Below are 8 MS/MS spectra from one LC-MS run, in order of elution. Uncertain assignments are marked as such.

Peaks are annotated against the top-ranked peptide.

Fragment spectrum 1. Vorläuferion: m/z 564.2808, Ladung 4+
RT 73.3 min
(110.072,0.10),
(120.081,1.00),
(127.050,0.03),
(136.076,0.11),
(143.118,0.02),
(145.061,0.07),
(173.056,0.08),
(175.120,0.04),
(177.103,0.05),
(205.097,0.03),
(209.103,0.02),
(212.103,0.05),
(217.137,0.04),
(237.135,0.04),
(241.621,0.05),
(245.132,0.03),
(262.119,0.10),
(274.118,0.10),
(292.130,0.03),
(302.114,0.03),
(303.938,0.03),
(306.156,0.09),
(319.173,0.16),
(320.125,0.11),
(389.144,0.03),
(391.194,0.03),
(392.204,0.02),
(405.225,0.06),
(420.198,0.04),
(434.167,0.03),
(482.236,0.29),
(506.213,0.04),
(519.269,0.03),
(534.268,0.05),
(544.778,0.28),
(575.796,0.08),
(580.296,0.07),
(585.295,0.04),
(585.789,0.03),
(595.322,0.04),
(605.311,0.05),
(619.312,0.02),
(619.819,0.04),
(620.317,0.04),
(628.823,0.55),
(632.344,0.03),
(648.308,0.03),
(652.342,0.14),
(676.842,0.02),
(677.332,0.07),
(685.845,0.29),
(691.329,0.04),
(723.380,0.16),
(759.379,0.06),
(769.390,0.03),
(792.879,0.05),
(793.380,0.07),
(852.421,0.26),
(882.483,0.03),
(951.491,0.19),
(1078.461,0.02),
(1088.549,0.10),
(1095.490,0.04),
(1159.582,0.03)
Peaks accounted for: 175.120 [y1 +R]; 391.194 [y3 +SE]; 506.213 [y4 +D]; 619.312 [y5 +L]; 575.796 [b10(2+)]; 632.344 [b11(2+) +L]; 110.072 [imm H]
Best hit: IRELEGHISDLQEDLDSER
Estimated confidence: strong
Apparently also in the isolation window: DGFNPAHVEAGLYGSR, charge 3, m/z 563.94; its peaks: 173.056 [b2]; 319.173 [y3]; 320.125 [b3]; 434.167 [b4]; 482.236 [y4]; 595.322 [y5]; 652.342 [y6]; 723.380 [y7]; 852.421 [y8]; 951.491 [y9]; 1088.549 [y10]; 1095.490 [b11]; 1159.582 [y11]

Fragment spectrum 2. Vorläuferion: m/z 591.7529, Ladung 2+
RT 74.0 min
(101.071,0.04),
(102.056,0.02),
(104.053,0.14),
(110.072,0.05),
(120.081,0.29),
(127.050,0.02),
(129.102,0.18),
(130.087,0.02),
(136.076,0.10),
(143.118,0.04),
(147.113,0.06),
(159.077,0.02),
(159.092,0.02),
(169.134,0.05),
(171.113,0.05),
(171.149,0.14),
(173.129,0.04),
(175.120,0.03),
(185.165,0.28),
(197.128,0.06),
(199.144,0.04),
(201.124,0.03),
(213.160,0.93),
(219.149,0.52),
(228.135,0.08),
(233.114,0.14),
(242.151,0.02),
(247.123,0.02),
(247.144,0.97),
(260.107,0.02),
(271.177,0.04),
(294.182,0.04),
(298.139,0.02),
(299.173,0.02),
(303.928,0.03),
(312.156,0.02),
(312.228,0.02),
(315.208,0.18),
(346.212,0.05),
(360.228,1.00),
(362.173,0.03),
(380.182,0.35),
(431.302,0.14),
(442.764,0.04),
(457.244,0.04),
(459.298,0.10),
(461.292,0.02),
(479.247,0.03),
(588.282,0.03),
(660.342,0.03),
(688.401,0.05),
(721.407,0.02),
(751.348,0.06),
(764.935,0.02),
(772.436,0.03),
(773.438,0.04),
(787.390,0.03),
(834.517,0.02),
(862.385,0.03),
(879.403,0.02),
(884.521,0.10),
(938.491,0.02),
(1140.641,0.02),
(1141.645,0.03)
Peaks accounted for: 147.113 [y1 +K]; 294.182 [y2 +F]; 457.244 [y3 +Y]; 588.282 [y4 +M]; 751.348 [y5 +Y]; 879.403 [y6 +Q]; 129.102 [y1-18]; 130.087 [y1-17]; 862.385 [y6-17]; 101.071 [imm Q]; 104.053 [imm M]; 120.081 [imm F]; 136.076 [imm Y]
Best hit: GDMQYMYFK
Estimated confidence: strong

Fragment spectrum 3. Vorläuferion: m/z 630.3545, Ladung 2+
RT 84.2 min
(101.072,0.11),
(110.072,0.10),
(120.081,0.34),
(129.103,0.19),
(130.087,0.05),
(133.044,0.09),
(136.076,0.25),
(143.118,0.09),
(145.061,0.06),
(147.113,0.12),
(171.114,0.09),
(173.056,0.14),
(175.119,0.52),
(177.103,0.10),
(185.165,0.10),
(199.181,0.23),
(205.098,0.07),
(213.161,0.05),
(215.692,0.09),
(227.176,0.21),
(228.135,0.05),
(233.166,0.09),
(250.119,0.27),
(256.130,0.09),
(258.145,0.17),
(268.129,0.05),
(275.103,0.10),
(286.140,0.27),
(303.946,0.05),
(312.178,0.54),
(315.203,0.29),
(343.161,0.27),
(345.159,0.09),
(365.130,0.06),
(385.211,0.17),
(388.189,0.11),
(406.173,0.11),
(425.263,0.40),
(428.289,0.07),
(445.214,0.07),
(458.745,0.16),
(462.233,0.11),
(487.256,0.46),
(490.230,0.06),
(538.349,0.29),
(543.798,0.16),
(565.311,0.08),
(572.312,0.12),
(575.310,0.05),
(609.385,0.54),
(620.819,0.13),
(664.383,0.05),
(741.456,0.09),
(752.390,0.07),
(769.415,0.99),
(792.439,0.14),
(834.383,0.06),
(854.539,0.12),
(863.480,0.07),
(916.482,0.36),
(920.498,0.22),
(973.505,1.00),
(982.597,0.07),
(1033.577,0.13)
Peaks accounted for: 147.113 [y1 +K]; 315.203 [y3 +PA]; 428.289 [y4 +L]; 741.456 [y7 +ELA]; 854.539 [y8 +L]; 982.597 [y9 +Q]; 406.173 [b3 +NYQ]; 129.103 [y1-18]; 130.087 [y1-17]; 250.119 [a2]; 101.072 [imm Q]; 136.076 [imm Y]
Best hit: NYQLELALPAK
Estimated confidence: strong

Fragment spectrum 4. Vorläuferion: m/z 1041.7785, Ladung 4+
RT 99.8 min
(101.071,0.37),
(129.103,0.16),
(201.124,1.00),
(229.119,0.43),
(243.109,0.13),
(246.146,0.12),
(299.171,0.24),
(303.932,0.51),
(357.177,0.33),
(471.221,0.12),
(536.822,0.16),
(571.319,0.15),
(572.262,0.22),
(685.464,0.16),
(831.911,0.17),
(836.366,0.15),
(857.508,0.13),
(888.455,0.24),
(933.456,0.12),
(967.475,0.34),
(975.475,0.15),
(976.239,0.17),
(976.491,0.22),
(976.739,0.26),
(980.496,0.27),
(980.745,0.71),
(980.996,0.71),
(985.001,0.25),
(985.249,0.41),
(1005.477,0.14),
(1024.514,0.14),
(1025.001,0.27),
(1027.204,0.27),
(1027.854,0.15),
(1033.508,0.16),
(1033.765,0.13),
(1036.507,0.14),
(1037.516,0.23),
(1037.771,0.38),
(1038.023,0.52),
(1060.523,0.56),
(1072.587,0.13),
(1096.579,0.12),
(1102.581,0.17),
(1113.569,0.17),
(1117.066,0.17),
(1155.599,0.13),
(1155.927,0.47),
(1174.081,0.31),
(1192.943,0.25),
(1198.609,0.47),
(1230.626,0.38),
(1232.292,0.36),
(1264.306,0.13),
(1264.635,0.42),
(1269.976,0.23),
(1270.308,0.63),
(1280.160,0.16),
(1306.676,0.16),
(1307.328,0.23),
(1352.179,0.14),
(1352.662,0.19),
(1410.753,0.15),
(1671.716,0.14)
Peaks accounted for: 685.464 [y7]; 857.508 [y9 +GD]; 536.822 [y11(2+) +SK]; 1155.599 [y32(3+)]; 1269.976 [y35(3+) +NTQ]; 229.119 [b2 +DI]; 357.177 [b3 +Q]; 471.221 [b4 +N]; 572.262 [b5 +T]; 129.103 [y1-18]; 201.124 [a2]; 1037.516 [precursor-17(4+)]; 101.071 [imm Q]; 1037.771 [precursor-17(4+) iso1]; 1038.023 [precursor-17(4+) iso2]; 1155.927 [y32(3+) iso1]; 1270.308 [y35(3+) iso1]
Best hit: DIQNTQC[+57.0215]LLNVEHLSASC[+57.0215]PHVTLQFADSKGDVGLGLVK
Estimated confidence: weak

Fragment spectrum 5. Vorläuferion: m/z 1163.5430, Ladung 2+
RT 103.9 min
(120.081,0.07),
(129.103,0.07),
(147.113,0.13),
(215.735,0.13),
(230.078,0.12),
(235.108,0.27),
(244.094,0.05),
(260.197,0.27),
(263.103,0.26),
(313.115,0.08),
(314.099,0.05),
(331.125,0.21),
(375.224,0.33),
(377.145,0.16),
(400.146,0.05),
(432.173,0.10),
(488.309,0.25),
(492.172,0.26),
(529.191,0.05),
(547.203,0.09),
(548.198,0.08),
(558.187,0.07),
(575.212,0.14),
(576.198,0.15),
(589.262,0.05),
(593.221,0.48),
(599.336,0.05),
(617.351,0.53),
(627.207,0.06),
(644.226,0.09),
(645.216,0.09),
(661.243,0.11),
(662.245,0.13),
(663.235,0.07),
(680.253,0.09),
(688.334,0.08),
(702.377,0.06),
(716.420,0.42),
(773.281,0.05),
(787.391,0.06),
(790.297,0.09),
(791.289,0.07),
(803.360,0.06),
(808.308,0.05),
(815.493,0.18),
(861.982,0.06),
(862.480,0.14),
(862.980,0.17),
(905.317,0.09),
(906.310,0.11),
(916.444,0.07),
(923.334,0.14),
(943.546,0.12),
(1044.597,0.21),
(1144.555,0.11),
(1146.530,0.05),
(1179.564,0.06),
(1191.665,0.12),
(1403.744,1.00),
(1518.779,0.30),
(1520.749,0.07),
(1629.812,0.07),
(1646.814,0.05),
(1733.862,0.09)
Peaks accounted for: 147.113 [y1 +K]; 260.197 [y2 +L]; 375.224 [y3 +D]; 488.309 [y4 +L]; 617.351 [y5 +E]; 716.420 [y6 +V]; 815.493 [y7 +V]; 943.546 [y8 +Q]; 1044.597 [y9 +T]; 1191.665 [y10 +F]; 1403.744 [y12 +PD]; 702.377 [y12(2+)]; 1518.779 [y13 +D]; 1646.814 [y14 +Q]; 1733.862 [y15 +S]; 263.103 [b2 +DF]; 377.145 [b3 +N]; 492.172 [b4 +D]; 593.221 [b5 +T]; 680.253 [b6 +S]; 808.308 [b7 +Q]; 923.334 [b8 +D]; 129.103 [y1-18]; 599.336 [y5-18]; 1629.812 [y14-17]; 575.212 [b5-18]; 576.198 [b5-17]; 662.245 [b6-18]; 790.297 [b7-18]; 791.289 [b7-17]; 906.310 [b8-17]; 235.108 [a2]; 230.078 [internal-ND]; 244.094 [internal-QD]; 313.115 [internal-NDT-18]; 331.125 [internal-NDT]; 432.173 [internal-DTSQ]; 589.262 [internal-PDFTQ]; 688.334 [internal-PDFTQV]; 120.081 [imm F]
Best hit: DFNDTSQDPDFTQVVELDLK
Estimated confidence: very strong

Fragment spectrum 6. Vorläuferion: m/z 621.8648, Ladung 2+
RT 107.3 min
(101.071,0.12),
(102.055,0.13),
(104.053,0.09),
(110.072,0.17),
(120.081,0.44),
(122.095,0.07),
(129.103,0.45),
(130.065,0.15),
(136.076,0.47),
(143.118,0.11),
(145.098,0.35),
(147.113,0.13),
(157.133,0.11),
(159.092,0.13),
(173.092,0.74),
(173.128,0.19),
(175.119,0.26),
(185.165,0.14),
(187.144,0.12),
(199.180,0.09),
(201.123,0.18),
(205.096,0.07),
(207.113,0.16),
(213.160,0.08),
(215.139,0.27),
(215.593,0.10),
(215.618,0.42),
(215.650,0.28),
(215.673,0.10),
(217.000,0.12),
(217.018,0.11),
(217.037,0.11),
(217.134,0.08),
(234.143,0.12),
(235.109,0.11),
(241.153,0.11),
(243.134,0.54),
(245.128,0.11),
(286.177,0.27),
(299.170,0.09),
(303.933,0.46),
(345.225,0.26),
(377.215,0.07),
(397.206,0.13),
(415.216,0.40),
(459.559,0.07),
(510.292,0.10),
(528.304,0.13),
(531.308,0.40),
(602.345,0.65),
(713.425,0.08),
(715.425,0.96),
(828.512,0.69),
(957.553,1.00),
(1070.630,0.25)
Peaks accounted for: 175.119 [y1 +R]; 345.225 [y3 +GL]; 531.308 [y4 +W]; 602.345 [y5 +A]; 715.425 [y6 +L]; 828.512 [y7 +I]; 957.553 [y8 +E]; 1070.630 [y9 +I]; 173.092 [b2 +TA]; 286.177 [b3 +I]; 415.216 [b4 +E]; 528.304 [b5 +I]; 397.206 [b4-18]; 510.292 [b5-18]; 145.098 [a2]; 215.139 [internal-IE-28]; 243.134 [internal-IE]; 102.055 [imm E]; 159.092 [imm W]
Best hit: TAIEILAWGLR
Estimated confidence: very strong

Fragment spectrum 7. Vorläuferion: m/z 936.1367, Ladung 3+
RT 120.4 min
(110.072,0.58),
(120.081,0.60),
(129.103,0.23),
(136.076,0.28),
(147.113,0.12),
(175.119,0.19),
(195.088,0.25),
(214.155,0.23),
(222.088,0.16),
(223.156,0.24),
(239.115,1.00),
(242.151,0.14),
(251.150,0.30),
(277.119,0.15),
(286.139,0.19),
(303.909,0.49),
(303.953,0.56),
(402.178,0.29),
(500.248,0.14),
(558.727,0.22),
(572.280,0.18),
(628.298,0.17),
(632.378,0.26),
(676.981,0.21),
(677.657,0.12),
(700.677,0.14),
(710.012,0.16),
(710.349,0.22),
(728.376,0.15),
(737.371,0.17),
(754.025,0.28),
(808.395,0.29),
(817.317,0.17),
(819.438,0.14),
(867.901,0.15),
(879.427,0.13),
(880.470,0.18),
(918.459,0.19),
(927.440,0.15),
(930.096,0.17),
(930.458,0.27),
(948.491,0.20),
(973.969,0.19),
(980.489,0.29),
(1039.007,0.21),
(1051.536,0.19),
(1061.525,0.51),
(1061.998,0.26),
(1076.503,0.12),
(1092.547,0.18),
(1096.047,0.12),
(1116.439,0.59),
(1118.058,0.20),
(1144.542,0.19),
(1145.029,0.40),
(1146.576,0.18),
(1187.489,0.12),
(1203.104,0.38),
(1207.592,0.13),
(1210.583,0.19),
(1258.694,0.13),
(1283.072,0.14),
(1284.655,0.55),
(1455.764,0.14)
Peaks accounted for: 175.119 [y1 +R]; 819.438 [y7]; 948.491 [y8 +E]; 1455.764 [y13]; 728.376 [y13(2+)]; 930.458 [y16(2+) +EFQ]; 1061.525 [y18(2+) +FD]; 1118.058 [y19(2+) +L]; 1203.104 [y21(2+) +GL]; 1284.655 [y22(2+) +Y]; 239.115 [b2 +TH]; 402.178 [b3 +Y]; 572.280 [b5 +GL]; 1076.503 [b9]; 1207.592 [b21-18(2+)]; 110.072 [imm H]; 120.081 [imm F]; 136.076 [imm Y]
Best hit: THYGLLFDEFQGLSHLEALEMLSR
Estimated confidence: strong

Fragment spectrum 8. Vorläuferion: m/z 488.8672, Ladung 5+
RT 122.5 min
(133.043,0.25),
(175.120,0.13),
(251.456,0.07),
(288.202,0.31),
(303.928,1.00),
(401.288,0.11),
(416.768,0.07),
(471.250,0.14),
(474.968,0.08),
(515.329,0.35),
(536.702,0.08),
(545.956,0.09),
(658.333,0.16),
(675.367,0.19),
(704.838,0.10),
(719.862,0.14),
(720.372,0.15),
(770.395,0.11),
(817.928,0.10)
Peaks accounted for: 175.120 [y1 +R]; 288.202 [y2 +I]; 401.288 [y3 +L]; 515.329 [y4 +N]; 675.367 [y5 +C[+57.0215]]; 719.862 [b12(2+)]; 658.333 [y5-17]; 817.928 [b14-18(2+)]; 133.043 [imm C(cam)]
Best hit: KNHSPDEFKELILTLC[+57.0215]NLIR
Estimated confidence: strong

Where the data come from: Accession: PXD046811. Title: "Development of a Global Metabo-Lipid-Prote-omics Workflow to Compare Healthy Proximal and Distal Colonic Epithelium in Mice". Taxonomy: Mus musculus. The sample: genotype: wild type; health: healthy. Enzyme used for proteolysis: trypsin. The spectra come from Q Exactive HF-X, and fragmentation was by HCD.